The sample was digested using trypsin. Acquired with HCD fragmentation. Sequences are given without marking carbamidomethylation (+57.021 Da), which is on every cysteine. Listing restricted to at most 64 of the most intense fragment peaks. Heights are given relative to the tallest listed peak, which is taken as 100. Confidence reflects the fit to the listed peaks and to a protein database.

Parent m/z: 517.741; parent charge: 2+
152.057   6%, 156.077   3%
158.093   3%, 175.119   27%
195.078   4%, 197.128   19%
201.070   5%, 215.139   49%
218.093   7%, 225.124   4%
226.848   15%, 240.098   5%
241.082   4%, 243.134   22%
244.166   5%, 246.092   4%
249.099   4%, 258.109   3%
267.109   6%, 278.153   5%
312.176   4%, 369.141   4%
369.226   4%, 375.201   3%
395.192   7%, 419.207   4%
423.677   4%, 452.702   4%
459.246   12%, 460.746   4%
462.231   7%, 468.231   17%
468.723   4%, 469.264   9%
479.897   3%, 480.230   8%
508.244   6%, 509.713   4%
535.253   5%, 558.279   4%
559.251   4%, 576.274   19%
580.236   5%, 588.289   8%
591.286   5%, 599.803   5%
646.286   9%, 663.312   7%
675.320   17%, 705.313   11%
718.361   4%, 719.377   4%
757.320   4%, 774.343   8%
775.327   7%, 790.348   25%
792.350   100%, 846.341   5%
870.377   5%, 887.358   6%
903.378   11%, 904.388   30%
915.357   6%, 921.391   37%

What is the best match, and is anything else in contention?
IESENSAER
Probability: 0.99

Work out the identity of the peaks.
mz,ion
158.093,y1-NH3
175.119,y1
215.139,a2
225.124,b2-H2O
243.134,b2
375.201,y3
462.231,y4
559.251,y5-NH3
576.274,y5
705.313,y6
774.343,y7-H2O
775.327,y7-NH3
792.350,y7
903.378,y8-H2O
921.391,y8